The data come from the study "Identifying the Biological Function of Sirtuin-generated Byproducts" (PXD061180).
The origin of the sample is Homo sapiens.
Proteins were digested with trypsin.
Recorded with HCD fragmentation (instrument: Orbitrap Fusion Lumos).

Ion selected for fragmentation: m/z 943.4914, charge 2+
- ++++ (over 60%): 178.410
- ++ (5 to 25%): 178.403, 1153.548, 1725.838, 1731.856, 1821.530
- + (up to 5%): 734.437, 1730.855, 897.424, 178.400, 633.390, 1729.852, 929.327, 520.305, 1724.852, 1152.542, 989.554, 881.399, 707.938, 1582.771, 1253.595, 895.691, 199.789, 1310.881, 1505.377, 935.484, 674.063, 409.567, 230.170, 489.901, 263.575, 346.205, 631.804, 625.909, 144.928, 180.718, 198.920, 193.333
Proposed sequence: (+304.21)-SGALTPSAPPGPEMNR
Estimated confidence: probable, 85%
Other candidates: none of these [outside chance, 15%]
Elemental formula: C74[13C]7H133N21[15N]2O26S; Theoretical neutral mass: 1884.9688 Da; Backbone bonds with an ion: 4 of 15; Protein: Protein transport protein Sec16A (SEC16A, O15027); Taxon: Homo sapiens; Measured neutral mass: 1884.968 Da; Termini: one end was not made by the enzyme; Order not fixed by the main ion series: S1-A3, P6-A8, P9-R16
Matched peaks:
734.437	b5
897.424	y8
633.390	b4
520.305	b3
1152.542	y11
989.554	b8
1253.595	y12